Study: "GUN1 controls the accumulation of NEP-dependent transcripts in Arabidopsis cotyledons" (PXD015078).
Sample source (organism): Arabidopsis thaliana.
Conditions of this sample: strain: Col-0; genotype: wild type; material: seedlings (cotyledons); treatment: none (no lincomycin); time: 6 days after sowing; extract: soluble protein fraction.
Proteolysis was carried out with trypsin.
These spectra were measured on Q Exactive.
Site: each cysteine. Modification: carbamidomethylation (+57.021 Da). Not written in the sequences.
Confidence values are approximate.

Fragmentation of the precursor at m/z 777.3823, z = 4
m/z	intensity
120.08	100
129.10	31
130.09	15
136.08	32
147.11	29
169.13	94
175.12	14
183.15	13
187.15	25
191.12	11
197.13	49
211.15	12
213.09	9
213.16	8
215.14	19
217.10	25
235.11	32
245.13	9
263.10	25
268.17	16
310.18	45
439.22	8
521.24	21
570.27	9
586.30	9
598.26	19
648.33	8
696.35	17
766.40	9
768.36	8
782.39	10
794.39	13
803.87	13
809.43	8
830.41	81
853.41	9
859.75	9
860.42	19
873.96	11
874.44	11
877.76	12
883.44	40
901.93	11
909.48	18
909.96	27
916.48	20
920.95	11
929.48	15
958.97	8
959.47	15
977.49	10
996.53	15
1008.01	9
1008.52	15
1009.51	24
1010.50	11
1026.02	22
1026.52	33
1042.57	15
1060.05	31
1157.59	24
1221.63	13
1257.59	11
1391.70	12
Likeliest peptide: FDPVASSTNHPLFTSNPHDLVPFFEYK 99%
PTMs: none
Precursor mass error: +4.1 ppm
Bonds covered: 15 of 26
Labelled peaks:
120.08 → imm(F)
169.13 → internal PV-28
830.41 → y6
197.13 → internal PV
310.18 → y2
883.44 → y23^3
1026.52 → y17^2 M+1
136.08 → imm(Y)
235.11 → a2
129.10 → y1-18
147.11 → y1
263.10 → b2
1157.59 → y9
1026.02 → y17^2
521.24 → internal PFFE
696.35 → y11^2
268.17 → internal PVA
929.48 → y7
1042.57 → y8
130.09 → y1-17
183.15 → internal PL-28
1391.70 → y11
211.15 → internal PL
920.95 → y15^2
977.49 → y16^2
586.30 → y4
213.09 → internal DP
245.13 → internal PF
859.75 → y22^3
439.22 → y3
213.16 → internal LV